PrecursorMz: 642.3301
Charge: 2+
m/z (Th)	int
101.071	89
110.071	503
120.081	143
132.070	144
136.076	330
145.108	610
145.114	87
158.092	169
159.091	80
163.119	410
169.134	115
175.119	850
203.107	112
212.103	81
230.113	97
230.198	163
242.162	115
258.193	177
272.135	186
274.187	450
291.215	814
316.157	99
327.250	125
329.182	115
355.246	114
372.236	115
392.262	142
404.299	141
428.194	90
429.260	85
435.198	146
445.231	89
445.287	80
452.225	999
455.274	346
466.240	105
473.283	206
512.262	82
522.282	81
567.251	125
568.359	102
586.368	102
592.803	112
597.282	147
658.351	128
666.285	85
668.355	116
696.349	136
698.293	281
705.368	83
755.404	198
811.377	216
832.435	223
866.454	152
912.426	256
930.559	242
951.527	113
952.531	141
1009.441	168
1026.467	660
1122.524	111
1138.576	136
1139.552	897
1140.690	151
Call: (+144.10)-LNTIMDYNR
Match probability: 0.99
Runners-up: none
Elemental formula: C52[13C]3H90N15[15N]O17S
Precursor error: -0.4 ppm
Bonds covered: 7 of 8
Protein: ATP-binding cassette sub-family C member 3 (Abcc3, B2RX12)
Residues: 1480-1488
Organism: Mus musculus
Measured neutral mass: 1282.646 Da
Stretches of unproven order: Y7-N8
Ions assigned:
m/z 136.076: imm Y
m/z 145.108: intact tag
m/z 158.092: y1-NH3
m/z 175.119: y1
m/z 230.198: a1
m/z 258.193: b1
m/z 272.135: y2-NH3
m/z 329.182: internal-NTI
m/z 372.236: b2
m/z 435.198: y3-NH3
m/z 445.287: a3
m/z 452.225: y3
m/z 455.274: b3-H2O
m/z 473.283: b3
m/z 567.251: y4
m/z 568.359: b4-H2O
m/z 586.368: b4
m/z 698.293: y5
m/z 811.377: y6
m/z 832.435: b6
m/z 912.426: y7
m/z 1009.441: y8-NH3
m/z 1026.467: y8

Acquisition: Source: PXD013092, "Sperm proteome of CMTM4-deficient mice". Biological source: Mus musculus. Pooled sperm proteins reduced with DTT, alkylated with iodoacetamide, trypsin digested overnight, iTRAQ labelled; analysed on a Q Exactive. Experimental condition: material: sperm; itraq mix: Cmtm4 knockout and wild type. Proteolytic enzyme: trypsin. Mass spectrometer used: Q Exactive.